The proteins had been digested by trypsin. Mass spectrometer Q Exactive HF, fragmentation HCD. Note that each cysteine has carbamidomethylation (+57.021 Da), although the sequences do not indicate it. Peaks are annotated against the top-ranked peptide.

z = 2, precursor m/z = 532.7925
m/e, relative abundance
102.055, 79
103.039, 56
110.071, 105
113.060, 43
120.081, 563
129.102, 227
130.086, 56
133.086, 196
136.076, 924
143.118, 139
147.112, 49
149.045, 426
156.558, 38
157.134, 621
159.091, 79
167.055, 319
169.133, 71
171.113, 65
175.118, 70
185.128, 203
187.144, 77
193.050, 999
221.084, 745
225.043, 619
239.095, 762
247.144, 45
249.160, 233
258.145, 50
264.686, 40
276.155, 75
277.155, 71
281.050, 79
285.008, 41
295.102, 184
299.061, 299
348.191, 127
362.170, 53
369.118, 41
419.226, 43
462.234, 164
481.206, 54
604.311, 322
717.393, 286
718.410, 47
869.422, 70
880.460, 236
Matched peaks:
imm(Y) 136.08
a2 157.13
y5 604.31
y6 717.39
y7 880.46
y1-18 129.10
b2 185.13
y3 462.23
b3 348.19
imm(W) 159.09
imm(E) 102.06
y2 276.16
y1-17 130.09
y2-18 258.15
y1 147.11
int. YLAA 419.23
Assignment: ALYLAAWEK - 0.99
PTMs: none; Chemical formula: C52H77N11O13; Calculated mass: 1063.5702 Da; Precursor error: +0.2 ppm; Bond coverage: 6 of 8; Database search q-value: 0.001; Precursor neutral mass: 1063.570 Da; Order not fixed by the main ion series: A1-L2